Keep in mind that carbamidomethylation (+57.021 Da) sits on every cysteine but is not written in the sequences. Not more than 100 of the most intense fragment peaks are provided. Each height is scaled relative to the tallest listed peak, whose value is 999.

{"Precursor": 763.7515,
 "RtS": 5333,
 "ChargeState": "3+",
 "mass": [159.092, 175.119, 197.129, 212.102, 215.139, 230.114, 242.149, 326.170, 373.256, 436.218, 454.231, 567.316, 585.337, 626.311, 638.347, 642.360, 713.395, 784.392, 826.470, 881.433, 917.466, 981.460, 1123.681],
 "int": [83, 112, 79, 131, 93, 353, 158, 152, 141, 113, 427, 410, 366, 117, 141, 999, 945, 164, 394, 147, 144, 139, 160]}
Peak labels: y1+ +R at 175.119 | y3+ +VV at 373.256 | y5+ +PD at 585.337 | y6+ +G at 642.360 | y7+ +A at 713.395 | y8+ +I at 826.470 | y11+ +IAL at 1123.681 | b3+ +(pyro)-QIT at 326.170 | b4+ +Q at 454.231 | b5+ +L at 567.316 | b6+ +A at 638.347 | b8+ +NE at 881.433 | b4-H2O+ at 436.218 | a2+ at 197.129 | internal TQ-H2O at 212.102 | internal IT at 215.139 | internal TQ at 230.114 | internal QL at 242.149
Potential peptides: {"(pyro)-QITQLANEEGVIALIAGPDVVR": 0.99}
Elemental formula: C101H169N27O33 | Monoisotopic mass: 2288.2376 Da | Mass error: -2.2 ppm | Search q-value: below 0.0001

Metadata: The digestion used trypsin. Instrument and fragmentation method: Q Exactive HF, HCD.